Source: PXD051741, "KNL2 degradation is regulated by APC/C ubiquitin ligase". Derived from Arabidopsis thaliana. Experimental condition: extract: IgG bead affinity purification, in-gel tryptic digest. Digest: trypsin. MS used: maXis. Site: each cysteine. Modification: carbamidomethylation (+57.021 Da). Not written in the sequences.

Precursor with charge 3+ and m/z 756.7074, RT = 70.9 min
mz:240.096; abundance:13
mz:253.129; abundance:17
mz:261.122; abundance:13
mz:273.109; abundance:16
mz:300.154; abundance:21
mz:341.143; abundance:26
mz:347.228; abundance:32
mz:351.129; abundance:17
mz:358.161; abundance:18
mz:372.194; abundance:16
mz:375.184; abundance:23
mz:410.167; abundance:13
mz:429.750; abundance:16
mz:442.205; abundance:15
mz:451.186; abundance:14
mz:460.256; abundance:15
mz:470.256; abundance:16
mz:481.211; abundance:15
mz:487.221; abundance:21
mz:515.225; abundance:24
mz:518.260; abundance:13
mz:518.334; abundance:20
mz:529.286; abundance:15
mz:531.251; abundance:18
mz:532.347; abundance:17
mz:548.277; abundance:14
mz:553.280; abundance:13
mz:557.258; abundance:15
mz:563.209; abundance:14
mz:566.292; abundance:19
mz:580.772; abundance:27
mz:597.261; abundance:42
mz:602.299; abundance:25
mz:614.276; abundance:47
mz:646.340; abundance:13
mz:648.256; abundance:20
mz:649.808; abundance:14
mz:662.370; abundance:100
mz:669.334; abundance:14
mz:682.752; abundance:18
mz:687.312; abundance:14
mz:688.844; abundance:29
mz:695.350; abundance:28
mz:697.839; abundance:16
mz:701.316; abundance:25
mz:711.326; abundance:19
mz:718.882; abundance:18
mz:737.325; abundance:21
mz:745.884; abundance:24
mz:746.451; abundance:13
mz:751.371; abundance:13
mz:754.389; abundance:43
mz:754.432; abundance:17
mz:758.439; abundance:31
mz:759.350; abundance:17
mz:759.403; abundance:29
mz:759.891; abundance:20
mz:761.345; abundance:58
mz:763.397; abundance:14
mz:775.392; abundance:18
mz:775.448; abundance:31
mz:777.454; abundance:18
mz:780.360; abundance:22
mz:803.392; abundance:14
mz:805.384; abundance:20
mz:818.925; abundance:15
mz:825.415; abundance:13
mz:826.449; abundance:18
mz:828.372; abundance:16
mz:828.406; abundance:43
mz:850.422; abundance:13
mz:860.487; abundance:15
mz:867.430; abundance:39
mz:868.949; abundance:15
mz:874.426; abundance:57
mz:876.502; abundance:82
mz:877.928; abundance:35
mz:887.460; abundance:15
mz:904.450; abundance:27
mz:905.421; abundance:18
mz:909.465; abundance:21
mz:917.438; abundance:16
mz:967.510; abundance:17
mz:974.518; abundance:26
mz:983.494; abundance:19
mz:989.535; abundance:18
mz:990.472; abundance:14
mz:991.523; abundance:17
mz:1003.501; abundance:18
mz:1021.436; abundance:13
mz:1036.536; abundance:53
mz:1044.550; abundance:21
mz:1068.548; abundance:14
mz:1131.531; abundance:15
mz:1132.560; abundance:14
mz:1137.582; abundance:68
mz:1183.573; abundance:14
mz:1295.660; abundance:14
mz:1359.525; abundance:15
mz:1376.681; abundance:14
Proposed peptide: LDEQQFLGEATCTLSEVVTK [confident]
PTMs: only the fixed ones; Chemical formula: C97H158N24O36S; Share of listed intensity explained: 35%; Bond coverage: 11 of 19; Measured neutral mass: 2267.100 Da; Residues the ladder does not order: L1-E3, E9-A10, S15-V17, V18-K20
Identified fragments:
300.15,internal-LGE
347.23,y3
358.16,b3
429.75,y8-H2O^2+
614.28,b5
662.37,y6
669.33,y12^2+
688.84,y13-H2O^2+
697.84,y13^2+
745.88,y14-NH3^2+
754.39,y14^2+
758.44,y7-NH3
761.35,b6
775.45,y7
818.93,y15-H2O^2+
874.43,b7
876.50,y8
1036.54,y9
1131.53,b10
1137.58,y10
1376.68,y13-H2O